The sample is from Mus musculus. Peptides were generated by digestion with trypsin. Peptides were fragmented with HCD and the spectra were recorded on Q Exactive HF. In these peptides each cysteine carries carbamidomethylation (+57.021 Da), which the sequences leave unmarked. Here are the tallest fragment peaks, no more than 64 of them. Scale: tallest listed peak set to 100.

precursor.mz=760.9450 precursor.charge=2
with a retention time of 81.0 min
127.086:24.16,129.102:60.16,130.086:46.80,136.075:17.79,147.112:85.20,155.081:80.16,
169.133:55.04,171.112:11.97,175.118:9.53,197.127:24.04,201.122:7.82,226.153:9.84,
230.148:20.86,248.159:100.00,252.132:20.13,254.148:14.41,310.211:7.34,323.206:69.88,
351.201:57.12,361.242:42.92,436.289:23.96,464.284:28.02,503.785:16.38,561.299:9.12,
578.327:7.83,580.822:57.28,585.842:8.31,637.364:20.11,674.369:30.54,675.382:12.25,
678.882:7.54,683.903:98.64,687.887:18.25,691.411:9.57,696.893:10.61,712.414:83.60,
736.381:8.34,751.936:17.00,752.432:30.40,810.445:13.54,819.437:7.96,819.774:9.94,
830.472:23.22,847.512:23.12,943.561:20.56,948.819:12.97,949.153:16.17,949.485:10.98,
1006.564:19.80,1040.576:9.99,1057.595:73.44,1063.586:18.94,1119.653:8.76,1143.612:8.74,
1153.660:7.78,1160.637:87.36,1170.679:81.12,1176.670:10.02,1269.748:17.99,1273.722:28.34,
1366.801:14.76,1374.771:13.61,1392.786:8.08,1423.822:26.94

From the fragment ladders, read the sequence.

A precursor at m/z 760.9450 with charge 2+ means a neutral mass of 1519.875 Da.

y-ion series, C-terminus onward, starting at 19.018 (water plus a proton):
y1 147.112: +128.094 = K
y2 248.159: +101.047 = T
y3 361.242: +113.083 = L/I
y? 674.369: +313.127 = a gap (residues unknown)
y? 830.472: +156.103 = R
y? 943.561: +113.089 = L/I
y? 1057.595: +114.034 = N
y? 1170.679: +113.084 = L/I
y? 1269.748: +99.069 = V
y? 1366.801: +97.053 = P
y? 1423.822: +57.021 = G
The gap from the last y ion to the whole peptide (MH+) is 97.06, which corresponds to P

b ions: N-terminus first, starting mass one proton (1.007):
b2 155.081: +154.074 = possibly G + P
b3 252.132: +97.051 = P
b4 351.201: +99.069 = V
b5 464.284: +113.083 = L/I
b6 578.327: +114.043 = N
b7 691.411: +113.084 = L/I
b8 847.512: +156.101 = R
b? 1160.637: +313.125 = a gap (residues unknown)
b? 1273.722: +113.085 = L/I
b? 1374.771: +101.049 = T
Gap between the last b ion and the whole peptide (MH+, less water): 128.10 = K

Together the steps give PGPVLNLR[gap 313.125]LTK, with each open stretch written as its mass. I and L are not distinguished.

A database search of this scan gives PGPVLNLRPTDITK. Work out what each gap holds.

Gap 313.125 -> PTD (313.127)
Total: 1519.872 Da calculated, 1519.875 Da from the precursor.

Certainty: 99%
Fragment annotation: 127.086 = a2, 129.102 = y1-H2O, 130.086 = y1-NH3, 147.112 = y1, 155.081 = b2, 169.133 = int(PV-CO), 197.127 = int(PV), 230.148 = y2-H2O, 248.159 = y2, 252.132 = b3, 254.148 = int(GPV), 310.211 = int(PVL), 323.206 = a4, 351.201 = b4, 361.242 = y3, 436.289 = a5, 464.284 = b5, 561.299 = b6-NH3, 578.327 = b6, 580.822 = b11^2, 585.842 = y10^2, 637.364 = b12^2, 674.369 = y6, 678.882 = b13-H2O^2, 683.903 = y12^2, 687.887 = b13^2, 691.411 = b7, 712.414 = y13^2, 751.936 = precursor-H2O^2, 752.432 = precursor-NH3^2, 830.472 = y7, 847.512 = b8, 943.561 = y8, 1040.576 = y9-NH3, 1057.595 = y9, 1143.612 = b11-NH3, 1153.660 = y10-NH3, 1160.637 = b11, 1170.679 = y10, 1269.748 = y11, 1273.722 = b12, 1366.801 = y12, 1374.771 = b13, 1423.822 = y13